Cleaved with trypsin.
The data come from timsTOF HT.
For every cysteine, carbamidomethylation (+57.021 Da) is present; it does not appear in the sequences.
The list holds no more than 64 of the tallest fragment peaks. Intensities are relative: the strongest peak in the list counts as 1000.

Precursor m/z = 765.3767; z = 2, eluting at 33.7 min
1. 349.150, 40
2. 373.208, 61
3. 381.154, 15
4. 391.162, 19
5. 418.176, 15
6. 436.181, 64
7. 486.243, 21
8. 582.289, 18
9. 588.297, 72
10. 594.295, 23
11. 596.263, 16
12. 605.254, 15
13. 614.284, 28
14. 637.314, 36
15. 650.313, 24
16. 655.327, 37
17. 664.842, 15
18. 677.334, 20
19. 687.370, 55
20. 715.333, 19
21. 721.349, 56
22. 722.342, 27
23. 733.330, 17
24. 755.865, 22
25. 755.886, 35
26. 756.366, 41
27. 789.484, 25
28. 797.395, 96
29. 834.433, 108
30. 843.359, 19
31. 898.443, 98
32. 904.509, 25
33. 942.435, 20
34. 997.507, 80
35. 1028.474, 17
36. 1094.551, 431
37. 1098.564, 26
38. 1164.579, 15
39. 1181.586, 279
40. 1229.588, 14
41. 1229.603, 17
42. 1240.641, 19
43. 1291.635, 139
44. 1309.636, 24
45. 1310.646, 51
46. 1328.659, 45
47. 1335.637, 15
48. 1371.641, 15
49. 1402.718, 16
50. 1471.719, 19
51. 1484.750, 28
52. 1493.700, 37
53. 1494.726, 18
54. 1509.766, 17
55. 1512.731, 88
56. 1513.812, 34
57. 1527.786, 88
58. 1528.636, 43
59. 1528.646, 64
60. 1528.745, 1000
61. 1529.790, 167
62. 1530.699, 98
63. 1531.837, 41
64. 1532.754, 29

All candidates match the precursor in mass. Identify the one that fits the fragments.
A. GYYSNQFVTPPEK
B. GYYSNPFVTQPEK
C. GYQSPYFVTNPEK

C
b and y ions with a match: 3 for A, 3 for B and 13 for C.

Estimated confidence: confident, 99%
Ions assigned: 373.21: y3, 588.30: y5, 687.37: y6, 834.43: y7, 997.51: y8, 1094.55: y9, 1181.59: y10, 1309.64: y11, 655.33: y11++, 349.15: b3, 436.18: b4, 843.36: b7, 942.44: b8, 582.29: y10-H2O++, 1291.64: y11-H2O, 418.18: b4-H2O, 756.37: p-H2O++